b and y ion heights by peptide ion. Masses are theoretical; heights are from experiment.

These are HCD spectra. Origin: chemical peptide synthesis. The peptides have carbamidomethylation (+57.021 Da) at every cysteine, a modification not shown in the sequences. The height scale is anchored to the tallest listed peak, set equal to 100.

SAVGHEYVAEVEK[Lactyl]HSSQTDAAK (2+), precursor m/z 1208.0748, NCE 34
147.113 8 y1
218.150 9 y2
289.187 17 y3
404.214 7 y4
452.225 61 b5
505.262 14 y5
581.268 100 b6
720.352 28 y7
744.331 65 b7
807.384 44 y8
843.400 49 b8
914.437 28 b9
944.443 57 y9
1043.479 34 b10
1063.985 26 b19 2+
1099.503 16 b20 2+
1142.548 17 b11
1144.559 37 y10
1271.590 15 b12
1273.602 24 y11
1372.670 22 y12
1471.706 11 b13
1501.713 15 y13
1572.750 51 y14
1608.765 7 b14
1671.818 17 y15
1834.882 26 y16
1963.924 16 y17

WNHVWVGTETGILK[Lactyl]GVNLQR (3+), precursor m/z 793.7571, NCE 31
175.119 46 y1
301.130 5 b2
303.178 9 y2
362.172 2 b5 2+
416.262 11 y3
438.188 4 b3
443.759 3 y7 2+
500.301 9 y8 2+
530.305 47 y4
537.257 22 b4
629.373 11 y5
686.394 100 y6
690.838 1 b12 2+
723.336 4 b5
747.380 30 b13 2+
822.405 11 b6
879.426 6 b7
886.510 49 y7
925.483 1 b16 2+
971.541 2 y17 2+
980.474 14 b8
999.595 47 y8
1109.516 3 b9
1112.679 1 y9
1169.700 1 y10
1267.585 12 b11
1270.748 1 y11
1380.670 3 b12
1399.790 6 y12
1493.754 1 b13

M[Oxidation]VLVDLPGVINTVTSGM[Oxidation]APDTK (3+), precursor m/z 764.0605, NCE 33
147.113 19 y1
247.111 60 b2
248.160 39 y2
360.195 84 b3
363.187 7 y3
459.264 18 b4
460.240 84 y4
531.277 29 y5
574.291 26 b5
678.313 7 y6
687.375 50 b6
735.334 38 y7
802.403 6 y16 2+
822.366 44 y8
841.449 29 b8
916.459 6 y18 2+
923.414 100 y9
940.517 40 b9
1022.482 34 y10
1053.601 10 b10
1123.530 15 y11
1237.573 14 y12
1350.657 6 y13

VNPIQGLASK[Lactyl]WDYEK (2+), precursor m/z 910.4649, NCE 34
147.113 17 y1
214.119 99 b2
276.155 12 y2
311.171 35 b3
424.255 13 b4
439.219 25 y3
554.246 40 y4
609.336 5 b6
740.325 52 y5
803.909 9 y13 2+
940.441 28 y6
1027.473 59 y7
1098.510 72 y8
1211.594 18 y9
1268.616 100 y10
1396.674 42 y11
1509.758 12 y12
1606.811 15 y13

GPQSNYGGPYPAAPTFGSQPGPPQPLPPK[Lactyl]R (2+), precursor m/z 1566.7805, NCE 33
175.119 18 y1
569.341 100 y4
779.477 38 y6
1021.437 23 b10
1255.716 80 y11
1260.564 16 b13
1872.997 17 y17

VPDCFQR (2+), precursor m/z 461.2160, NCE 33
175.119 16 y1
197.128 3 b2
303.178 6 y2
305.642 1 y4 2+
312.155 1 b3
411.682 87 y6 2+
450.246 14 y3
610.277 58 y4
725.304 100 y5
822.356 50 y6

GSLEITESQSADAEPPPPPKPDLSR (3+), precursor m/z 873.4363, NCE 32
145.061 10 b2
175.119 56 y1
258.145 45 b3
262.151 3 y2
375.235 38 y3
387.187 48 b4
455.261 25 y8 2+
500.271 1 b5
503.788 38 y9 2+
552.314 46 y10 2+
587.315 10 y5
600.840 91 y11 2+
700.880 18 y13 2+
730.362 1 b7
758.394 7 y14 2+
812.462 16 y7
817.394 5 b8
901.458 2 y17 2+
909.515 19 y8
944.974 39 y18 2+
945.452 11 b9
1006.568 47 y9
1009.495 42 y19 2+
1060.019 18 y20 2+
1103.521 2 b11
1103.621 28 y10
1116.561 22 y21 2+
1181.082 4 y22 2+
1200.674 100 y11
1218.548 4 b12
1329.716 4 y12
1400.753 8 y13
1515.780 3 y14
1586.817 3 y15
1673.849 10 y16

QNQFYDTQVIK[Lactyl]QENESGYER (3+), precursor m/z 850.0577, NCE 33
175.119 64 y1
243.109 34 b2
304.162 18 y2
524.246 32 y4
611.278 55 y5
740.321 20 y6
854.364 75 y7
983.406 63 y8
1111.465 100 y9
1311.581 92 y10
1424.665 36 y11

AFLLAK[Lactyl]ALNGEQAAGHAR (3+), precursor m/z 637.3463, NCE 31
175.119 22 y1
219.113 100 b2
220.622 1 y4 2+
246.156 15 y2
256.140 4 y5 2+
291.659 1 y6 2+
332.197 50 b3
355.688 1 y7 2+
383.215 4 y3
440.236 23 y4
445.281 7 b4
448.720 4 y9 2+
505.742 19 y10 2+
511.274 20 y5
516.318 8 b5
536.313 2 b10 2+
562.284 11 y11 2+
582.311 34 y6
597.802 17 y12 2+
697.860 27 y13 2+
710.369 20 y7
716.434 3 b6
733.379 29 y14 2+
787.471 1 b7
789.921 12 y15 2+
839.412 12 y8
846.463 10 y16 2+
896.433 35 y9
900.555 1 b8
919.997 1 y17 2+
1010.476 37 y10
1123.560 23 y11
1194.597 19 y12
1394.714 1 y13
1465.751 1 y14
1578.835 1 y15

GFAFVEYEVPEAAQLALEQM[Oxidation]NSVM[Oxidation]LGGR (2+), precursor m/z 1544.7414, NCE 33
175.119 100 y1
276.134 73 b3
522.271 70 b5
943.420 76 b8

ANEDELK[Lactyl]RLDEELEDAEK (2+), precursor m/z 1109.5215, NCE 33
147.113 78 y1
186.087 42 b2
276.155 52 y2
315.130 18 b3
347.193 100 y3
430.157 13 b4
462.219 69 y4
559.199 20 b5
591.262 33 y5
628.810 6 b10 2+
672.284 9 b6
693.331 9 b11 2+
704.346 27 y6
757.852 10 b12 2+
830.425 5 y13 2+
833.389 9 y7
872.400 5 b7
894.947 13 y14 2+
952.460 4 y15 2+
962.431 16 y8
1028.501 32 b8
1077.458 7 y9
1141.585 17 b9
1190.542 8 y10
1256.612 82 b10
1346.643 8 y11
1385.654 28 b11
1514.697 74 b12
1546.760 7 y12
1627.781 20 b13
1659.844 5 y13
1756.824 22 b14
1871.850 61 b15
1942.888 12 b16

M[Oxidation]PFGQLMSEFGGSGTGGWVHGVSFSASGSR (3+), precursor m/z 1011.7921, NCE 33
175.119 17 y1
245.095 12 b2
319.172 10 y3
392.164 20 b3
406.204 6 y4
477.242 6 y5
546.265 33 y11 2+
564.274 13 y6
577.244 7 b5
690.328 5 b6
711.342 12 y7
717.350 5 y14 2+
745.860 6 y15 2+
798.374 59 y8
824.895 14 y17 2+
868.411 7 y18 2+
896.922 14 y19 2+
897.442 24 y9
925.432 24 y20 2+
954.464 100 y10
998.967 33 y21 2+
1063.488 14 y22 2+
1091.523 83 y11
1107.004 41 y23 2+
1172.524 42 y24 2+
1190.591 29 y12
1229.066 26 y25 2+
1321.606 25 y27 2+
1433.692 5 y14
1490.714 14 y15
1648.783 9 y17
1849.858 5 y20

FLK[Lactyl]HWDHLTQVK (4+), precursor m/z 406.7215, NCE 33
147.113 98 y1
246.181 61 y2
261.160 17 b2
363.219 20 y6 2+
374.240 17 y3
388.537 8 y9 3+
455.242 12 y10 3+
461.276 14 b3
475.287 100 y4
492.937 15 y11 3+
513.772 17 y8 2+
518.754 41 b7 2+
582.301 30 y9 2+
588.372 40 y5
598.335 6 b4
682.359 15 y10 2+
725.430 21 y6
840.457 26 y7
899.441 22 b6
1026.537 23 y8
1036.500 12 b7